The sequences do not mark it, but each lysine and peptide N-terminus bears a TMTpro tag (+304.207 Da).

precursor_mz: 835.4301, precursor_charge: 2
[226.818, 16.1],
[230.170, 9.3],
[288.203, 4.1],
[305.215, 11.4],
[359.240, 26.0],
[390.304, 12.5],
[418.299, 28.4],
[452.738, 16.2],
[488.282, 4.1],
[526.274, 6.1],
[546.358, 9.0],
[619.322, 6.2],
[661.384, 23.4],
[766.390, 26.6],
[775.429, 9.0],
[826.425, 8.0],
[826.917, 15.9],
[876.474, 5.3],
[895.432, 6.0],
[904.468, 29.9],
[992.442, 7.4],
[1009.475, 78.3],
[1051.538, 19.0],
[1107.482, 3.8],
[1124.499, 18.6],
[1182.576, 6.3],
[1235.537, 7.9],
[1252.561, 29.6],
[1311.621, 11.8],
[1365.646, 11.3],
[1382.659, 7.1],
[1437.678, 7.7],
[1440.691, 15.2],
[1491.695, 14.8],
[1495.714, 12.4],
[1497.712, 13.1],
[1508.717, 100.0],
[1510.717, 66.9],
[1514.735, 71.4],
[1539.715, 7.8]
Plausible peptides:
1) LQDNEFMEALR | high
Molecular formula: C66[13C]7H117N17[15N]2O23S
Error: -0.6 ppm
Explained intensity: 53%
Bond coverage: 9 of 10
Measured neutral mass: 1668.846 Da
Order taken from the database: L10-R11
Annotation: 288.203 = y2; 359.240 = y3; 488.282 = y4; 619.322 = y5; 766.390 = y6; 895.432 = y7; 1009.475 = y8; 1124.499 = y9; 1252.561 = y10; 418.299 = b1; 546.358 = b2; 661.384 = b3; 775.429 = b4; 904.468 = b5; 1051.538 = b6; 1182.576 = b7; 1311.621 = b8; 1382.659 = b9; 992.442 = y8-NH3; 1107.482 = y9-NH3; 1235.537 = y10-NH3; 390.304 = a1; 876.474 = a5; 826.425 = prec-H2O++; 826.917 = prec-NH3++; 305.215 = tag ion

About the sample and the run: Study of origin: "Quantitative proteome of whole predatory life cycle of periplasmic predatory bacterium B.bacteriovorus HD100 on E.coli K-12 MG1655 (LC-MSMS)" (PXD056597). The sample comes from Bdellovibrio bacteriovorus HD100. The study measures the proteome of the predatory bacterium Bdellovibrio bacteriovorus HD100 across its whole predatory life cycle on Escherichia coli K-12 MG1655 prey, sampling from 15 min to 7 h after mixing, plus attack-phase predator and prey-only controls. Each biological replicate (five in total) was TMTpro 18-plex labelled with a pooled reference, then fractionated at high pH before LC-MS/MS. The sample: strain: HD100 and K-12 MG1655; material: cell pellet; genotype: wild type; medium: Ca/HEPES buffer. Proteolysis: trypsin. MS instrument: Orbitrap Fusion Lumos.